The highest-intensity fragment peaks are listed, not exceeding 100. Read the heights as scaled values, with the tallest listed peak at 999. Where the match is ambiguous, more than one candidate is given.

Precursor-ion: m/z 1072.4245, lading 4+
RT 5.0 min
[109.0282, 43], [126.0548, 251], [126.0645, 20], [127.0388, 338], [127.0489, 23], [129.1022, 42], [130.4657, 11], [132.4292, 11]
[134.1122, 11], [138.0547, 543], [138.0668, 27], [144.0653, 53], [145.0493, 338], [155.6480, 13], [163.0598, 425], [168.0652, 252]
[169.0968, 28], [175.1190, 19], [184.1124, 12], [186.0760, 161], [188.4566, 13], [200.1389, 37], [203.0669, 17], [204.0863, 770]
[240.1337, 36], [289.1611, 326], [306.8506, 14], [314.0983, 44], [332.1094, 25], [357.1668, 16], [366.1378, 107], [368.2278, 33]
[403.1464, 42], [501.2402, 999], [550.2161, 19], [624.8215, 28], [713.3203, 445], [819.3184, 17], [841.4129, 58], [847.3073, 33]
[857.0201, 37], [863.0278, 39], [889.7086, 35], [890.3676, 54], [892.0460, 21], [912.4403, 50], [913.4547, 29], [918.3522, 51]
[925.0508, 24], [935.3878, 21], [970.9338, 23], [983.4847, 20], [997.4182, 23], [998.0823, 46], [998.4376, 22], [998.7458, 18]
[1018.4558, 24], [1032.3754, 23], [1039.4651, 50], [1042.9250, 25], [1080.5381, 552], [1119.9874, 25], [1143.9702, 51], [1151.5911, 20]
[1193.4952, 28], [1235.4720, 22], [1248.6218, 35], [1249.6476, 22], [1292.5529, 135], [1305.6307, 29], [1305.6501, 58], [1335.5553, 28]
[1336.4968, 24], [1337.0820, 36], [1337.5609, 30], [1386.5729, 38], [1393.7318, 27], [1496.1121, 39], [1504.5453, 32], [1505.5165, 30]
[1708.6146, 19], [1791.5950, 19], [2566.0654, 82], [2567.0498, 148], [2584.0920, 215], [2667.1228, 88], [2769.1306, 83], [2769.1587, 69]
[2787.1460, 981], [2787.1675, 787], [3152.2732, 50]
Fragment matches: y1 +R = 175.12 | y3 +GG = 289.16 | y5 +PD = 501.24 | y7 +PD = 713.32 | y7++ = 357.17 | y8 +K = 841.41 | y9 +A = 912.44 | y10 +A = 983.48 | y11 +P = 1080.54 | y12 +A = 1151.59 | y13 +P = 1248.62 | y13++ = 624.82 | y14 +G = 1305.65 | b2 +DS = 203.07 | b3 +E = 332.11 | b4 +A = 403.15 | b5 +F = 550.22 | b7 +C(+57.02)H = 847.31 | b8 +A = 918.35 | b9 +N = 1032.38 | b14 = 1504.55 | b3-H2O = 314.10 | HexNAc fragment = 138.05 | HexNAc fragment = 144.07 | HexNAc-2H2O = 168.07 | HexNAc-H2O = 186.08 | HexNAc = 204.09 | HexHexNAc = 366.14 | Y2+++ = 997.42 | Y0++ = 1292.55 | Y0 = 2584.09 | Y1 = 2787.17 | Y3 = 3152.27 | PA internal = 169.10 | AK internal = 200.14 | APA internal = 240.13 | PAAK internal = 368.23
Putative peptide: DSEAFC(+57.02)HAN(+1702.58)C(+57.02)SGPAPAAKPDPDGGR
ID confidence: probable
Calculated monoisotopic mass: 4285.6680 Da
Precursor mass error: +0.2 ppm
Explained intensity: 61%
Observed mass: 4285.669 Da
Stretches of unproven order: D1-S2, C6-H7, C10-S11, P19-D20, P21-D22

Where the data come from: For digestion, trypsin was used. Mass spectrometer used: Orbitrap Fusion Lumos.